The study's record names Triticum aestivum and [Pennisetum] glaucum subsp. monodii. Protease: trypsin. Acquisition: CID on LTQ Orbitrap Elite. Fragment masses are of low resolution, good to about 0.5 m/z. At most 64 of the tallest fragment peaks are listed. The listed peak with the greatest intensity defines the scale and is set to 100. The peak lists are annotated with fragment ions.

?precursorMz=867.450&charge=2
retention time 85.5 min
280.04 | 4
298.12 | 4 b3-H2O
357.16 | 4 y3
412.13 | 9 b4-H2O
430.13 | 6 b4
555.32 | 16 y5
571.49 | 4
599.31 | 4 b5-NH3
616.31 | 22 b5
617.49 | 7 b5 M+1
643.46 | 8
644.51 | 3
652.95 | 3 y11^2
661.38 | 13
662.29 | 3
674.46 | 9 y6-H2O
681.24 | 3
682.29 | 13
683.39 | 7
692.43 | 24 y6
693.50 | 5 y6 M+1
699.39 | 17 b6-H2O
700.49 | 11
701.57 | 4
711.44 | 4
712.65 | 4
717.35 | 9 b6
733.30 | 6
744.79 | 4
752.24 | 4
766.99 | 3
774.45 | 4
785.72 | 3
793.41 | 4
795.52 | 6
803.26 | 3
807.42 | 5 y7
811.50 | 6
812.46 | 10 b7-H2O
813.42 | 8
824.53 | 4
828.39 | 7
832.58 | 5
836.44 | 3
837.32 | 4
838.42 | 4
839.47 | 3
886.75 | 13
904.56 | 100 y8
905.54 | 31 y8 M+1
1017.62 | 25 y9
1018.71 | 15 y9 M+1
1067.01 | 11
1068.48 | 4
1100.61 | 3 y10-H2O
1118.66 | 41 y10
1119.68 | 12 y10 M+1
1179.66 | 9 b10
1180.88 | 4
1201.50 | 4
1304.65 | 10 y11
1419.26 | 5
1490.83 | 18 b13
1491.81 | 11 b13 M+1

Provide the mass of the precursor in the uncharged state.
1732.885 Da [(m/z − 1.00728) × 2].

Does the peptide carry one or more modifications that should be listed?
Yes. What should be reported: acetylation on the N-terminus.

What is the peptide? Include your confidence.
* (ac)-ATTNWTLPDHPTLPK, confident, 99%

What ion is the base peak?
Ion y8 is the peak at m/z 904.56: the last 8 residues (PDHPTLPK), charge 1+.